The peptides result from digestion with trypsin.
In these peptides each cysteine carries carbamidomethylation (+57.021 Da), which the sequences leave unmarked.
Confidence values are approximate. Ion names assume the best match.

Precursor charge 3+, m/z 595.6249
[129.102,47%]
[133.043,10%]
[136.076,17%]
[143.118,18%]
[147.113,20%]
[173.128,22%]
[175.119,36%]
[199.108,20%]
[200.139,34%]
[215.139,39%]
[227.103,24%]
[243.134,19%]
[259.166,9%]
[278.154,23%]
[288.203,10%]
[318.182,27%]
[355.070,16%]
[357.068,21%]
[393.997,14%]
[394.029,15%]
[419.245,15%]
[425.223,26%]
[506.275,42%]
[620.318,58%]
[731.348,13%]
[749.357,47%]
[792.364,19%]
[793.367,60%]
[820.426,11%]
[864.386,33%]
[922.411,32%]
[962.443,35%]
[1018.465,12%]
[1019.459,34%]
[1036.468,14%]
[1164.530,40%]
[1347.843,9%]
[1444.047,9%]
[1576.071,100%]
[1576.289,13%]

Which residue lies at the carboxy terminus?
Arginine, written R.

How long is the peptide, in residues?
16 residues long.

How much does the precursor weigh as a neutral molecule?
1783.853 Da, from (m/z − 1.00728) × 3.

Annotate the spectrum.
y1 +R: 175.12
y2 +I: 288.20
y3 +M: 419.25
y4 +S: 506.28
y5 +N: 620.32
y6 +E: 749.36
y7 +D: 864.39
y9 +AT: 1036.47
y11 +GA: 1164.53
b2 +LE: 243.13
b8: 820.43
y6-18: 731.35
y9-18: 1018.47
a2: 215.14

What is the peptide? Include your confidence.
LEQLHGAATDENSMIR [very high]

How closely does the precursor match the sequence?
Compared with the calculated m/z (595.6247), the error amounts to +0.3 ppm.

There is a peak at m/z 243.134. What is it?
The ion observed at m/z 243.134 is b2. It represents the first 2 residues (LE), charge 1+.

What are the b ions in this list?
b2 and b8.